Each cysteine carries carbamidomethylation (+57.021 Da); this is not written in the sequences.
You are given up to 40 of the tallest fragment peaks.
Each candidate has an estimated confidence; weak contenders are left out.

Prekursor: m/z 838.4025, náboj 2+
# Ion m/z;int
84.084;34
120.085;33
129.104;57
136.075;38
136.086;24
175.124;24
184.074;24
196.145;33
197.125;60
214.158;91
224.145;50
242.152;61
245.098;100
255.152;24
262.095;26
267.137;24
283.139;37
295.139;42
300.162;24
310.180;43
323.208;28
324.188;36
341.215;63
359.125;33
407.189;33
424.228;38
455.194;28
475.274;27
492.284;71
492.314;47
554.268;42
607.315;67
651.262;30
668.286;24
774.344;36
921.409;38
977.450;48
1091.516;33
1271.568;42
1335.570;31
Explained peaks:
* 310.180 = y2 +YK
* 977.450 = y8
* 1091.516 = y9 +N
* 242.152 = b2 +QL
* 341.215 = b3 +V
* 129.104 = y1-H2O
* 407.189 = y3-NH3
* 323.208 = b3-H2O
* 324.188 = b3-NH3
* 214.158 = a2
* 136.075 = Imm-Y
Sequence: QLVPM(+15.99)NPDNQVNYK
Match confidence: 0.90
Modifications: oxidation on M5; Molecular formula: C72H114N20O24S; Bonds covered: 5 of 13; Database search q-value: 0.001; Neutral mass: 1674.790 Da; Order taken from the database: Q1-L2, P4-M5, P7-N12, Y13-K14

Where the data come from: Sample conditions: organism: Helicobacter pylori. Digest: trypsin.